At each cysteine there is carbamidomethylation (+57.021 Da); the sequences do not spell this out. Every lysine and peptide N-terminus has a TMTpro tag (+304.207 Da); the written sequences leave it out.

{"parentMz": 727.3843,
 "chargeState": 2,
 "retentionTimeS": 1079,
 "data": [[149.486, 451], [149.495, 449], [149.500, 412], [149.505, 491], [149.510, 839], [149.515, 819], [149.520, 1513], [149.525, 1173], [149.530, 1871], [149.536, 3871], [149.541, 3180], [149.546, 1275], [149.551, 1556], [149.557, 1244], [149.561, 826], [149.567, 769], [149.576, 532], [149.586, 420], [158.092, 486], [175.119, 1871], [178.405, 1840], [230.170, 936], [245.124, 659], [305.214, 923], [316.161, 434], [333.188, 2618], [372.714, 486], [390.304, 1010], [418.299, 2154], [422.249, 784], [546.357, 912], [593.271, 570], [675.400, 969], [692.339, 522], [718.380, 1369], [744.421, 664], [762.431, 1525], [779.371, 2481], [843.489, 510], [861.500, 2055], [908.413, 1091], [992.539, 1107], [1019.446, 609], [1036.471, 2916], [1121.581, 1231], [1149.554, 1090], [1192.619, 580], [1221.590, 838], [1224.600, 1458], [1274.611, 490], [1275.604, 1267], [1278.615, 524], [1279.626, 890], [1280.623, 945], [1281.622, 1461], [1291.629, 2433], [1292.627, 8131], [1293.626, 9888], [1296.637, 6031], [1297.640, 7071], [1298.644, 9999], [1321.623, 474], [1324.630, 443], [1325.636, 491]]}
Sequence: LQESVMEASR
Confidence in the match: 99%
Modified residues: only the fixed ones
Molecular formula: C54[13C]7H105N15[15N]2O21S
Calculated mass: 1452.7567 Da
Precursor mass error: -1.8 ppm
Matched intensity: 27%
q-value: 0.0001
Species: Homo sapiens
Stretches of unproven order: none
Fragment ions:
ion	m/z
y1	175.119
y3	333.188
y5	593.271
y6	692.339
y7	779.371
y8	908.413
y9	1036.471
b1	418.299
b2	546.357
b3	675.400
b4	762.431
b5	861.500
b6	992.539
b7	1121.581
b8	1192.619
y1-NH3	158.092
y2-NH3	245.124
y3-NH3	316.161
y9-NH3	1019.446
b4-H2O	744.421
b5-H2O	843.489
a1	390.304
prec-H2O^2	718.380
cleaved tag	305.214

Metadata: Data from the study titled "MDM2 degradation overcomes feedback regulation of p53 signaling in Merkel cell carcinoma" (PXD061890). The sample comes from Homo sapiens. Protease used: trypsin. The instrument was Orbitrap Fusion Lumos, and the fragmentation method was HCD.